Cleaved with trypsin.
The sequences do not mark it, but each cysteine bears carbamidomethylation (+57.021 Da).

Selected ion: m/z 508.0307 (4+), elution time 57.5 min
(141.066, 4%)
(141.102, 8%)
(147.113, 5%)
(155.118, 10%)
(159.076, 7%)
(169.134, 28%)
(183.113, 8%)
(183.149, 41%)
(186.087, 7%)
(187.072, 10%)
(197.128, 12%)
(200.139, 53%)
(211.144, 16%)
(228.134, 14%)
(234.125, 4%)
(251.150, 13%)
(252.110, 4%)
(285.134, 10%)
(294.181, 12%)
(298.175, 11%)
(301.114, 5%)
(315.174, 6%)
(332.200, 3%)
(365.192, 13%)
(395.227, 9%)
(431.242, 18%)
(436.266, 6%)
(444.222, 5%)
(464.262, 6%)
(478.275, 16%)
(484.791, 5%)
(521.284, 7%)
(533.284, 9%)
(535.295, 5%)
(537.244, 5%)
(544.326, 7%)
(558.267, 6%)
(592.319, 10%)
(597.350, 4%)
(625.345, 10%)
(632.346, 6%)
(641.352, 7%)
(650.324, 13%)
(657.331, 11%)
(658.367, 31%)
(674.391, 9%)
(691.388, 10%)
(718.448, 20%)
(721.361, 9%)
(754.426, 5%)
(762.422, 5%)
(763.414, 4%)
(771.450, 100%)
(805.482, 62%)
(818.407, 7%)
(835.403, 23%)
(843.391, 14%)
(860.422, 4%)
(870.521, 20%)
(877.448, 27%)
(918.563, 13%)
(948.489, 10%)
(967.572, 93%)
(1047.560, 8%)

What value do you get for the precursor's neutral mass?
Applying (m/z − 1.00728) × 4 yields 2028.094 Da.

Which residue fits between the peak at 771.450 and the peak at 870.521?
The interval measures 99.071 and matches valine (V), residue mass 99.068.

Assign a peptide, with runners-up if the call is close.
NIIHNVADANPVLNLHFK
Probability: 99%
Not ruled out: nothing close

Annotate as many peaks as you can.
147.113: y1+; 159.076: int(AD-CO); 169.134: int(PV-CO); 186.087: int(AN); 187.072: int(AD); 197.128: int(PV); 200.139: a2+; 228.134: b2+; 251.150: int(IH); 252.110: int(HN); 285.134: int(HF); 294.181: y2+; 301.114: int(DAN); 365.192: int(IHN); 431.242: y3+; 464.262: int(IHNV); 478.275: b4+; 544.326: y4+; 592.319: b5+; 625.345: y11-H2O++; 658.367: y5+; 691.388: b6+; 754.426: y6-NH3+; 762.422: b7+; 771.450: y6+; 860.422: b8-NH3+; 870.521: y7+; 877.448: b8+; 948.489: b9+; 967.572: y8+
Apparently also in the isolation window: PISPIITFK [z=2] - 211.144: b2+; 298.175: b3+; 395.227: b4+; 718.448: y6+; 805.482: y7+; 918.563: y8+